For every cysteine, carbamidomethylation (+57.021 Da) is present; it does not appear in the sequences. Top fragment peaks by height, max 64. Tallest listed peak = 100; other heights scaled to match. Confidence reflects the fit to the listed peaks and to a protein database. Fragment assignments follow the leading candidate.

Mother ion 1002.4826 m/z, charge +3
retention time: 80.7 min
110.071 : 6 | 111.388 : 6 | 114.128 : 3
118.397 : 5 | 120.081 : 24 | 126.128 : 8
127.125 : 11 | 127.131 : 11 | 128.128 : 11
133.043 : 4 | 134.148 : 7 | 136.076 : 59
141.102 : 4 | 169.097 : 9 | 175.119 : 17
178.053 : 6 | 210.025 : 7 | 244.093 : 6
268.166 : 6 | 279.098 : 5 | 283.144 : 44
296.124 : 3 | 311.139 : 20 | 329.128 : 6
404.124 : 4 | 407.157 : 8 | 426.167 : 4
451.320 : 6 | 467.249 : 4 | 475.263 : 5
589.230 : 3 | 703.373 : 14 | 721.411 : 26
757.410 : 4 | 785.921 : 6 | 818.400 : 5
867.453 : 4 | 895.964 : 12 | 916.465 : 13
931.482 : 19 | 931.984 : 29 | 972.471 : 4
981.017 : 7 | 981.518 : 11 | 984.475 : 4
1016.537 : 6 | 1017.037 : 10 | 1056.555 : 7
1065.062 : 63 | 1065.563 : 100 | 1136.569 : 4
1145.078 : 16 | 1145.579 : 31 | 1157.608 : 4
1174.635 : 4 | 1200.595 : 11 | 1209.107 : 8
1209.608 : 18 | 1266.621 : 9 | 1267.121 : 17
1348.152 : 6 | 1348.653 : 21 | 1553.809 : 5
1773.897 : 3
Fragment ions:
120.081	immonium F
133.043	immonium C(cam)
136.076	immonium Y
141.102	int PA-CO
169.097	int PA
175.119	y1
244.093	int DQ
268.166	int PAV
279.098	int YD
283.144	a2
311.139	b2
329.128	int CPA
404.124	int DQC
407.157	int YDQ
426.167	int FYD
467.249	y7²⁺
589.230	b4
721.411	y5
757.410	y12²⁺
785.921	y13²⁺
867.453	y14²⁺
895.964	y15²⁺
916.465	y7-NH3
931.482	y16²⁺
931.984	y16²⁺ M+1
981.017	y17²⁺
981.518	y17²⁺ M+1
1016.537	y18²⁺
1017.037	y18²⁺ M+1
1056.555	y19-NH3²⁺
1065.062	y19²⁺
1065.563	y19²⁺ M+1
1136.569	y20-NH3²⁺
1145.078	y20²⁺
1145.579	y20²⁺ M+1
1157.608	y9-NH3
1174.635	y9
1200.595	y21-NH3²⁺
1209.107	y21²⁺
1209.608	y21²⁺ M+1
1266.621	y22²⁺
1267.121	y22²⁺ M+1
1348.152	y23²⁺
1553.809	y13-NH3
1773.897	y15-NH3
Possible peptides:
#1 YFYDQCPAVAGYGPIEQLPDYNRIR (confidence 0.99)
Mods: only the fixed ones
Formula: C137H197N35O40S
Error: +2.7 ppm
Share of listed intensity explained: 83%
Neutral mass: 3004.426 Da
Residues whose order the peaks leave open: Y1-F2, P14-E16, Q17-L18, P19-D20, Y21-I24

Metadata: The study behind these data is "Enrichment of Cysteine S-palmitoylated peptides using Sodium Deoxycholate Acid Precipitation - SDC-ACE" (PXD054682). Organisms in this study: Acyrthosiphon pisum and Mus musculus. The sample: material: tissue membrane protein fraction (pooled TMT mix of six tissues); tmt channels: kidney, heart, brain, liver, brown adipose tissue, white adipose tissue (2 replicates each), tissue mixture; extract: SDC-ACE enriched de-palmitoylated peptides; method: TMTpro labelling, high pH RP fractionation, Orbitrap Exploris 480, HCD; fraction: high pH fraction 02. Enzyme: trypsin. Dissociation method: HCD.